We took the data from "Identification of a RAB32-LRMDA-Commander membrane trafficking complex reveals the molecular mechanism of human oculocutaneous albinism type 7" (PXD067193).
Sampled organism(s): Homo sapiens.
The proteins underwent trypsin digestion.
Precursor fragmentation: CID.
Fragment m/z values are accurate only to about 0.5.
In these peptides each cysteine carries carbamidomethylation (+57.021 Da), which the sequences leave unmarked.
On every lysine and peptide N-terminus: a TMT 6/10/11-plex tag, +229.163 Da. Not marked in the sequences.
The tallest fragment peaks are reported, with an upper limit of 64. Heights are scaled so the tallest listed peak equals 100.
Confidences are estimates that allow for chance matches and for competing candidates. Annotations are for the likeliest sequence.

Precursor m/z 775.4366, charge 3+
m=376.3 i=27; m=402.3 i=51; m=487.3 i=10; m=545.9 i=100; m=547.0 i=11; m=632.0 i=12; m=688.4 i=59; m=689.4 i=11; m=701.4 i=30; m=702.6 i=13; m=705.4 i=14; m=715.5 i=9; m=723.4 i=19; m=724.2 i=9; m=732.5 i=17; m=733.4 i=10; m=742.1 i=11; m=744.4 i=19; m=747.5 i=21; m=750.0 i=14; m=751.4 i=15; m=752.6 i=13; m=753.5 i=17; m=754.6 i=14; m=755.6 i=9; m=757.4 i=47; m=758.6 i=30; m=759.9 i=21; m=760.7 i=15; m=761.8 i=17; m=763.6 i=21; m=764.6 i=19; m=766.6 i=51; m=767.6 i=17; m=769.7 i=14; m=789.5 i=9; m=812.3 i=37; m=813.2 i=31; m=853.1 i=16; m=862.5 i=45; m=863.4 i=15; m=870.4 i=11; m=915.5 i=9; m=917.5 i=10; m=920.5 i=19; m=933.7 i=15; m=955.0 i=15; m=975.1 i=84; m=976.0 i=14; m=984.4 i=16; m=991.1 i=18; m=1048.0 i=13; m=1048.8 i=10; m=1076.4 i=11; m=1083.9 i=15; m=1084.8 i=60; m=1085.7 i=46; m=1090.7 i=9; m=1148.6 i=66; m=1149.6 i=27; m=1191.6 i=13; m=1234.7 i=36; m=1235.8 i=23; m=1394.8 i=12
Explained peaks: 376.3 (y1), 487.3 (b3), 545.9 (y5²⁺), 632.0 (y7²⁺), 701.4 (b5), 705.4 (y8²⁺), 769.7 (parent-H2O³⁺), 812.3 (y10²⁺), 853.1 (b12²⁺), 870.4 (y11²⁺), 915.5 (b7), 917.5 (b13²⁺), 955.0 (y13²⁺), 975.1 (b14²⁺), 1090.7 (y5), 1234.7 (b10), 1235.8 (b10 13C)
Candidates: {"DAAVDTLFGDLKEDK": "99%"}
Modifications: only the fixed ones
Theoretical neutral mass: 2323.2880 Da
Intensity explained: 31%
Bonds covered: 10 of 14
Protein match: Nuclear prelamin A recognition factor (NARF, Q9UHQ1)
Protein's organism: Homo sapiens
Neutral mass: 2323.288 Da
Residues the ladder does not order: D1-A2, T6-L7, G9-D10, L11-K12